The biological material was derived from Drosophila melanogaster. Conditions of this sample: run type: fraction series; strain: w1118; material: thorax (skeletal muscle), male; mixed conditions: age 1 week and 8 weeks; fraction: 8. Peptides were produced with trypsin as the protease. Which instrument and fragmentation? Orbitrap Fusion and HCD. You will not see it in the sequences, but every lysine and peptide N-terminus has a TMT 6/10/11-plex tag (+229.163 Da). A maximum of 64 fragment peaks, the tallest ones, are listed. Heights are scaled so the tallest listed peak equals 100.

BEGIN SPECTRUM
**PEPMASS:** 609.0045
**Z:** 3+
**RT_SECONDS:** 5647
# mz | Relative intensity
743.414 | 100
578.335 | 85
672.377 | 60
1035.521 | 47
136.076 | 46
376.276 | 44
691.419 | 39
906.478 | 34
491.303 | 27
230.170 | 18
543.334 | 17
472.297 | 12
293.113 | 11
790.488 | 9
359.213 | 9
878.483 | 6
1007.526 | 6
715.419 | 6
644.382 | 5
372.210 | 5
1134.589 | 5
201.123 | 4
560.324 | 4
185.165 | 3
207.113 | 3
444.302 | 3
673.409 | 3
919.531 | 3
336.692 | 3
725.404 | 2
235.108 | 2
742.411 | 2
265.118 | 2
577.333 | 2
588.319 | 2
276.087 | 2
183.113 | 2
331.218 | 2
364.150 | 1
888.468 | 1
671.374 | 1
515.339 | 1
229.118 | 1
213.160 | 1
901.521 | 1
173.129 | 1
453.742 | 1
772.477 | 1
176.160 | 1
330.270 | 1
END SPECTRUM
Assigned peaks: 376.276 is y1, 491.303 is y2, 578.335 is y3, 691.419 is y4, 790.488 is y5, 919.531 is y6, 359.213 is b1, 472.297 is b2, 543.334 is b3, 672.377 is b4, 743.414 is b5, 906.478 is b6, 1035.521 is b7, 1134.589 is b8, 560.324 is y3-H2O, 673.409 is y4-H2O, 772.477 is y5-H2O, 901.521 is y6-H2O, 725.404 is b5-H2O, 888.468 is b6-H2O, 331.218 is a1, 444.302 is a2, 515.339 is a3, 644.382 is a4, 715.419 is a5, 878.483 is a6, 1007.526 is a7, 173.129 is LS-CO internal, 183.113 is LS-H2O internal, 185.165 is VL-CO internal, 201.123 is LS internal, 207.113 is AY-CO internal, 213.160 is VL internal, 229.118 is EV internal, 235.108 is AY internal, 265.118 is YE-CO internal, 293.113 is YE internal, 364.150 is EAY internal, 136.076 is imm. Y, 230.170 is whole tag
Matches:
1. EIAEAYEVLSDK, near certain, 99%
Mods: only the fixed ones
Precursor error: -0.3 ppm
Intensity explained: 97%
From protein: DnaJ protein homolog 1 (DnaJ-1, Q24133)
Location: 47-58
Stretches of unproven order: none